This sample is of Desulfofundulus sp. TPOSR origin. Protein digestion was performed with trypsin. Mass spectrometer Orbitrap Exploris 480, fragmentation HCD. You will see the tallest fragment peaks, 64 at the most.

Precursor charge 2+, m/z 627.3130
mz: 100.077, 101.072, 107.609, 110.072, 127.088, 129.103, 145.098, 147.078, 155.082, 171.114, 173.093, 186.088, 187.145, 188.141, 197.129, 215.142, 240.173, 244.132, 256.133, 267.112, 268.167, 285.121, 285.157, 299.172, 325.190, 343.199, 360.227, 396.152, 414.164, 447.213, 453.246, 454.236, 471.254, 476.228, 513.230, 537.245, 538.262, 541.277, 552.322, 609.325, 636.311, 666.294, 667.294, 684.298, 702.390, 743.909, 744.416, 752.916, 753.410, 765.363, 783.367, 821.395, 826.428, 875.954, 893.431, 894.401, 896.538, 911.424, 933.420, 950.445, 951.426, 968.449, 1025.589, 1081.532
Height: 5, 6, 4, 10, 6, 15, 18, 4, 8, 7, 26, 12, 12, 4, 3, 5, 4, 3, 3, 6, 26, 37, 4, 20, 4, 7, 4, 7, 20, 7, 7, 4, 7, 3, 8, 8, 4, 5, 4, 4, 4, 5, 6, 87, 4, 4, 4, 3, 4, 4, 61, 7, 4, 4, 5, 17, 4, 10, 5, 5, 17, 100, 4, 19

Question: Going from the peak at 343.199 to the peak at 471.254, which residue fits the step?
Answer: Taking the difference yields 128.055, in agreement with glutamine (Q), residue mass 128.059.

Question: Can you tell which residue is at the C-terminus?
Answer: Glutamate (E)

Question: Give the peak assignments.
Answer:
m/z 285.121: y2 +HE
m/z 414.164: y3 +E
m/z 513.230: y4 +V
m/z 684.298: y6 +GN
m/z 783.367: y7 +V
m/z 911.424: y8 +Q
m/z 968.449: y9 +G
m/z 1081.532: y10 +I
m/z 173.093: b2 +AT
m/z 343.199: b4 +IG
m/z 471.254: b5 +Q
m/z 267.112: y2-H2O
m/z 396.152: y3-H2O
m/z 765.363: y7-H2O
m/z 894.401: y8-NH3
m/z 447.213: y8-H2O^2+
m/z 950.445: y9-H2O
m/z 951.426: y9-NH3
m/z 155.082: b2-H2O
m/z 268.167: b3-H2O
m/z 325.190: b4-H2O
m/z 453.246: b5-H2O
m/z 454.236: b5-NH3
m/z 552.322: b6-H2O
m/z 145.098: a2
m/z 171.114: internal IG
m/z 186.088: internal GQ
m/z 187.145: internal TI-CO
m/z 197.129: internal TI-H2O
m/z 215.142: internal TI
m/z 285.157: internal GQV
m/z 299.172: internal IGQ
m/z 101.072: Q immonium
m/z 110.072: H immonium

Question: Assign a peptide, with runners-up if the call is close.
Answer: ATIGQVGNVEHE
Reliability: 0.99

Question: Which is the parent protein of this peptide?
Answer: Large ribosomal subunit protein uL2 (rplB, A0A6N7IMT9, Desulfofundulus thermobenzoicus), residues 190 to 201 (other genes whose proteins hold it: 1).